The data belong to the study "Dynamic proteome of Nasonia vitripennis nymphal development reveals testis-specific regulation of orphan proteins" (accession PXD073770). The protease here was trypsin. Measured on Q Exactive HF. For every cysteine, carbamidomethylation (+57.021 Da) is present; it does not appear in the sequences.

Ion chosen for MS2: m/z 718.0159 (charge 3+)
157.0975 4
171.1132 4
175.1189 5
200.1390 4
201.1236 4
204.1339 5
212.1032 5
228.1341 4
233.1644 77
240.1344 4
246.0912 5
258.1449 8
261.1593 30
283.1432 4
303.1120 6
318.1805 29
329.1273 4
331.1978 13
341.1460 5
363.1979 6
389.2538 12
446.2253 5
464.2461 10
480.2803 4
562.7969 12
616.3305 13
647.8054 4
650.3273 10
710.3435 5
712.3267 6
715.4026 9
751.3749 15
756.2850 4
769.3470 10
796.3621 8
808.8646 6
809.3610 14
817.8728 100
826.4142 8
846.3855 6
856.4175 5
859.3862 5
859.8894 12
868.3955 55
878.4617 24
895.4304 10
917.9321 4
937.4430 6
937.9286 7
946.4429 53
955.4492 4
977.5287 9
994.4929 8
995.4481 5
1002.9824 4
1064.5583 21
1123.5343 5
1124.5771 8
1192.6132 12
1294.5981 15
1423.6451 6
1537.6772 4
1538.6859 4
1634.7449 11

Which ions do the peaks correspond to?
internal-GV	157.10
internal-LG	171.11
y1	175.12
internal-VT	201.12
internal-PN	212.10
a2	233.16
internal-GVT-H2O	240.13
internal-GVT	258.14
b2	261.16
b3	318.18
internal-PNE	341.15
y3	363.20
y4	464.25
y11++	647.81
y5	650.33
y12++	712.33
y6	751.37
y13++	769.35
y14-H2O++	808.86
y14-NH3++	809.36
y14++	817.87
y15-H2O++	859.39
y15-NH3++	859.89
y15++	868.40
b16++	895.43
y16++	917.93
y17-H2O++	937.44
y17-NH3++	937.93
y17++	946.44
y8	994.49
y18++	1002.98
y9	1123.53
y11	1294.60
y12	1423.65
y13	1537.68
y13 13C	1538.69
y14	1634.74

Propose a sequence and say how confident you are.
FLGVTPNEGNEDKTWTSTR
Confidence in the match: 99%

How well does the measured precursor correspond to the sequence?
+1.2 ppm, based on a calculated m/z of 718.0150.